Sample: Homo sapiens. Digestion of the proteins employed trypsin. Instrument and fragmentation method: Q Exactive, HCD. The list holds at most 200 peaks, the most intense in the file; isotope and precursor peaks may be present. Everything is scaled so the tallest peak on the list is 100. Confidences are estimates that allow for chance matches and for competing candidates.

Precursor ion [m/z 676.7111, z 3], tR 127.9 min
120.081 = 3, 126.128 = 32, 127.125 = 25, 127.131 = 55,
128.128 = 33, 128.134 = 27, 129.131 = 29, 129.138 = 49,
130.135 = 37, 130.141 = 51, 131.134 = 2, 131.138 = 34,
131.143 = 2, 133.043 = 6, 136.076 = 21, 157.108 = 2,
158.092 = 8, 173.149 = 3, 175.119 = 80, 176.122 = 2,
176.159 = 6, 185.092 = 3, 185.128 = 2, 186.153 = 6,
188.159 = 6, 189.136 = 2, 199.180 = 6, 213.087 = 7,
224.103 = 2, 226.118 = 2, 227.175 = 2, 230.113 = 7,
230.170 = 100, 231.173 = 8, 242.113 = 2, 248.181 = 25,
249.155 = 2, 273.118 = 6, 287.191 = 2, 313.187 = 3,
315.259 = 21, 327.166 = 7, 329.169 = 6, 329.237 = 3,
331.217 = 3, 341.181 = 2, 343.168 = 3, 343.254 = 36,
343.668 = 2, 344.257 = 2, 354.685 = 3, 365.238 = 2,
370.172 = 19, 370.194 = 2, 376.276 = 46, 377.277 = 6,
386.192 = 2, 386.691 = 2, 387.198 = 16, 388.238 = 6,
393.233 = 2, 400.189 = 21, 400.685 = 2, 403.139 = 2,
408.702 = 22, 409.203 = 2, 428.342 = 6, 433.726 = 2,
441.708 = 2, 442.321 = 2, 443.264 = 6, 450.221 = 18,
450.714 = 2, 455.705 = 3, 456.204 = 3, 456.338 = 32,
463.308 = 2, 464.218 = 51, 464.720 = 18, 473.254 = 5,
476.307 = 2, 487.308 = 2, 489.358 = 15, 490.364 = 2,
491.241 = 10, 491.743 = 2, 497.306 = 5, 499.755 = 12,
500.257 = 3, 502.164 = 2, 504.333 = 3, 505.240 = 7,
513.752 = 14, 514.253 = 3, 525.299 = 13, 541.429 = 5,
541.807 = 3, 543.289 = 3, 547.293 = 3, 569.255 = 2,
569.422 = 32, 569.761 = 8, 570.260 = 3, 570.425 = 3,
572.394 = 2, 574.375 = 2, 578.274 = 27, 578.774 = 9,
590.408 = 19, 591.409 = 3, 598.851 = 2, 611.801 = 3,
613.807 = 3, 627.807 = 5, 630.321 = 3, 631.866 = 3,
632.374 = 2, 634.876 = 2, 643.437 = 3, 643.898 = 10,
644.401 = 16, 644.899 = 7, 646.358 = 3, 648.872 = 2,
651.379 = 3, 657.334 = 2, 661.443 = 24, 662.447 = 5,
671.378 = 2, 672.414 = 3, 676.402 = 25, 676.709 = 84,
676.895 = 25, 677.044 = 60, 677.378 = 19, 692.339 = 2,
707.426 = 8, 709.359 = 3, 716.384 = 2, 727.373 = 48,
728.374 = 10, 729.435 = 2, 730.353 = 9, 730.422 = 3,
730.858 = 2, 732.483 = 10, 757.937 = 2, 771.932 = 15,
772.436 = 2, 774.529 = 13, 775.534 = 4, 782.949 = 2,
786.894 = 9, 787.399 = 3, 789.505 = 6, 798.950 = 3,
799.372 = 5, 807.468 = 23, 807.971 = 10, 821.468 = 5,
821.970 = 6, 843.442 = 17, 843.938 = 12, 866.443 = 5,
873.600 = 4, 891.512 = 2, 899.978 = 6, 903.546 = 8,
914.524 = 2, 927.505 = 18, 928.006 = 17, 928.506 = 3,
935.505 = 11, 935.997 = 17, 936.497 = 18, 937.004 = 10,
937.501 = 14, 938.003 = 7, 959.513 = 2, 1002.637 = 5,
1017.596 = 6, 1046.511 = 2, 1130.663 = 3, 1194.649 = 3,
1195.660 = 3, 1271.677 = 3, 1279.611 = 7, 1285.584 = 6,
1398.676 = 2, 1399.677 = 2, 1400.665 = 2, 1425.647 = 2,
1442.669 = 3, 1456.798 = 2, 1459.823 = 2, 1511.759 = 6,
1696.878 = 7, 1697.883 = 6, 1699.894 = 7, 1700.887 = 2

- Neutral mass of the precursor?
  2027.111 Da [(m/z − 1.00728) × 3].

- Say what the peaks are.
  y1+ +K(+229.16) at 376.276 | y2+ +L at 489.358 | y3+ +T at 590.408 | y4+ +A at 661.443 | y5+ +I at 774.529 | y6+ +V at 873.600 | y7+ +E at 1002.637 | y10++ +NQV at 672.414 | b1+ +(+229.16)-G at 287.191 | b2+ +T at 388.238 | b3+ +H at 525.299 | b4++ +C(+57.02) at 343.168 | b5+ +N at 799.372 | b5++ at 400.189 | b6++ +Q at 464.218 | b7++ +V at 513.752 | b8++ +E at 578.274 | b9++ +V at 627.807 | y3-H2O+ at 572.394 | y4-H2O+ at 643.437 | b6-NH3++ at 455.705 | b7-NH3++ at 505.240 | a3+ at 497.306 | int C(+57.02)NQ at 403.139 | imm. C(cam) at 133.043 | intact tag at 230.170 | reporter ion at 126.128 | reporter ion at 127.125 | reporter ion at 127.131 | reporter ion at 128.128 | reporter ion at 128.134 | reporter ion at 129.131 | reporter ion at 129.138 | reporter ion at 130.135 | reporter ion at 130.141 | reporter ion at 131.134 | reporter ion at 131.138 | reporter ion at 131.143 | intact tag iso1 at 231.173 | b4++ iso1 at 343.668 | y1+ iso1 at 377.277 | b6-NH3++ iso1 at 456.204 | b6++ iso1 at 464.720 | y2+ iso1 at 490.364 | b7++ iso1 at 514.253 | b8++ iso1 at 578.774 | y3+ iso1 at 591.409 | y4+ iso1 at 662.447 | y5+ iso1 at 775.534

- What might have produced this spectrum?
  (+229.16)-GTHC(+57.02)NQVEVIATLK(+229.16)
Certainty: highly likely, 90%

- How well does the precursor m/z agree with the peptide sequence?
  m/z calculated: 676.7153. Resulting error: -6.1 ppm.

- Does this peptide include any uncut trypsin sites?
  No missed cleavages.